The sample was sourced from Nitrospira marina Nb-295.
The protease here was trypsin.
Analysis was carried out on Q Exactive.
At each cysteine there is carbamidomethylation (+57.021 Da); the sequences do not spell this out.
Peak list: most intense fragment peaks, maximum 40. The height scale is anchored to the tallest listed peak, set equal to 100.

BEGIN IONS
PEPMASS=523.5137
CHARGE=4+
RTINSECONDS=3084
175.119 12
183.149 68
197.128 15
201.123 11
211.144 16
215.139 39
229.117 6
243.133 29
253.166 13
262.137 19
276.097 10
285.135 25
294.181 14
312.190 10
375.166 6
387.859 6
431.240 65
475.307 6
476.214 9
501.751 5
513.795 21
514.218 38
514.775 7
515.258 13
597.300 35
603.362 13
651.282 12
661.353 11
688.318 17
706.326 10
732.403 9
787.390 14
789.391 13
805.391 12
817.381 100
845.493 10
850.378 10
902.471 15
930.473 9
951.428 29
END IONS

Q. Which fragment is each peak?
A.
ion	m/z
y(2) +DK	262.14
y(4) +HD	514.22
y(5) +H	651.28
y(7) +AQ	850.38
y(8) +T	951.43
y(8)++	476.21
y(10)+++ +PI	387.86
y(14)++	805.39
b(5)	597.30
b(7) +YG	817.38
b(8) +I	930.47
b(2)-NH3	253.17
b(3)-H2O++	175.12
a(7)	789.39
a(8)	902.47
internal-PIT-H2O	294.18
internal-PIT	312.19

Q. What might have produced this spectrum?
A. IRPDDYGIPITAQHHDDK
Confidence: 99%
Other possibilities: none